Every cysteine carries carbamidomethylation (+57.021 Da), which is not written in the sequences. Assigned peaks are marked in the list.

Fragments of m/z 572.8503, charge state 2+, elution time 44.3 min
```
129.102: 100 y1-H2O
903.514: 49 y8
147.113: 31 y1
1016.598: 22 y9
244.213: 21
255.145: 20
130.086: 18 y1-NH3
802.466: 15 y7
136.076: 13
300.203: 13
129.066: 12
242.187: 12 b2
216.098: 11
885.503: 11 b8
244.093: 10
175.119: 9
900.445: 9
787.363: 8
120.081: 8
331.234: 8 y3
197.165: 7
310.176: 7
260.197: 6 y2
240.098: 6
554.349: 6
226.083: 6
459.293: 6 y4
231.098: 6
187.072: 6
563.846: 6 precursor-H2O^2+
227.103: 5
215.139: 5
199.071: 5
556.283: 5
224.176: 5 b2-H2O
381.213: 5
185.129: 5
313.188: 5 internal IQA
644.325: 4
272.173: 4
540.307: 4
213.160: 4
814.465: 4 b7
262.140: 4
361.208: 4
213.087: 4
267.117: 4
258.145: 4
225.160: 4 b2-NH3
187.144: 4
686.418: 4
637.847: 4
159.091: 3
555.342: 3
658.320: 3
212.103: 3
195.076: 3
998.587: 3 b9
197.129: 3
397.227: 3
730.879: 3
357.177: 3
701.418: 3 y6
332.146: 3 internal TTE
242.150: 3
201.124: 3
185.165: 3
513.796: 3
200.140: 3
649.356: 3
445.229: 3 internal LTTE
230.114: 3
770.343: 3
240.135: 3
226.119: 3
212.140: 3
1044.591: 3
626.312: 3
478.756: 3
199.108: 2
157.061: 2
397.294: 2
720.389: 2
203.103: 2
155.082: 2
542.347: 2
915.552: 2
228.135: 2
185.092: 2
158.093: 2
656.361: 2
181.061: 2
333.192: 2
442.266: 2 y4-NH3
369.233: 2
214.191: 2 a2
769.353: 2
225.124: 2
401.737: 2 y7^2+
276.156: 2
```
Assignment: KLTTEIQALK - 99%
Mods: none | Theoretical neutral mass: 1143.6863 Da | Precursor error: -0.2 ppm | Protein: Myosin heavy chain (EHI_110180, C4LU72) | Position in protein: 1665-1674 | Organism: Entamoeba histolytica | Neutral mass: 1143.686 Da | Order not shown by the fragments: E5-I6
Likely interfering peptide: NELENYAYK/2 at m/z 572.27, with 244.093 [b2], 310.176 [y2], 357.177 [b3], 381.213 [y3], 658.320 [y5], 787.363 [y6], 900.445 [y7]

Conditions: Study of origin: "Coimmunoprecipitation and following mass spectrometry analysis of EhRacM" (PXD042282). The sample material stems from Entamoeba histolytica HM-1:IMSS. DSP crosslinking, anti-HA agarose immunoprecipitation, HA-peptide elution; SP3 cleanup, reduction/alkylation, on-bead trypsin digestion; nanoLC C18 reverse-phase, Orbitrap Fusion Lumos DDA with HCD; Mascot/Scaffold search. Conditions of this sample: strain: HM-1:IMSS; material: trophozoites; genotype: empty vector (pEhEx-HA mock); treatment: DSP crosslinking; medium: BIS medium; extract: anti-HA co-immunoprecipitation eluate. Proteins were subjected to digestion with trypsin. Tandem mass spectra were obtained on Orbitrap Fusion Lumos.